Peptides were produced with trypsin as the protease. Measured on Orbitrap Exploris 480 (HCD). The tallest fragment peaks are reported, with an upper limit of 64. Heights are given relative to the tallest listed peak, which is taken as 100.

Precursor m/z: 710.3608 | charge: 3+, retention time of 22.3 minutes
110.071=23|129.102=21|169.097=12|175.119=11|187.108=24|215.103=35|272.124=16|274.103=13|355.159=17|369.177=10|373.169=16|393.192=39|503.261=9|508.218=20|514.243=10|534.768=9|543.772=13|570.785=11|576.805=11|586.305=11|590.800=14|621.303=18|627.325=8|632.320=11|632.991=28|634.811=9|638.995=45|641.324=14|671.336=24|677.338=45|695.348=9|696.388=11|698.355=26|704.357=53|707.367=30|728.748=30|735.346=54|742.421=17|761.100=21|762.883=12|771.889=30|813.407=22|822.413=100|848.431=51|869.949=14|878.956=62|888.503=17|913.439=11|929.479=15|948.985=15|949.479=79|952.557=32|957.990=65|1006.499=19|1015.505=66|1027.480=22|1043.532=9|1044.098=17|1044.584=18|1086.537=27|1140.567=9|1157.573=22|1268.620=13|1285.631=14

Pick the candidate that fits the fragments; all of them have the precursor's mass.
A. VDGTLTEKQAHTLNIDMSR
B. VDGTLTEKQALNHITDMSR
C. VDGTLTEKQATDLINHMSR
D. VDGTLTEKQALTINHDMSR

Candidate A, VDGTLTEKQAHTLNIDMSR.

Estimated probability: 99%
Annotated peaks: 822.413 is y14++, 949.479 is y8, 1015.505 is y18++, 957.990 is y17++, 878.956 is y15++, 735.346 is y6, 704.357 is p-H2O+++, 848.431 is y7, 677.338 is y18+++, 638.995 is y17+++, 393.192 is y3, 215.103 is b2, 707.367 is y12++, 771.889 is y13++, 1086.537 is y9, 698.355 is y12-H2O++, 187.108 is a2, 110.071 is imm. H, 813.407 is y14-H2O++, 1157.573 is y10, 508.218 is y4, 1006.499 is y18-H2O++, 621.303 is y5, 355.159 is b4-H2O, 272.124 is b3, 373.169 is b4, 929.479 is y16++, 948.985 is y17-H2O++, 641.324 is b12++, 1285.631 is y11, 590.800 is b11++, 869.949 is y15-H2O++, 274.103 is DGT internal, 543.772 is y9++, 762.883 is y13-H2O++, 632.320 is b12-H2O++, 175.119 is y1, 1043.532 is b10, 634.811 is y11-NH3++, 534.768 is y9-H2O++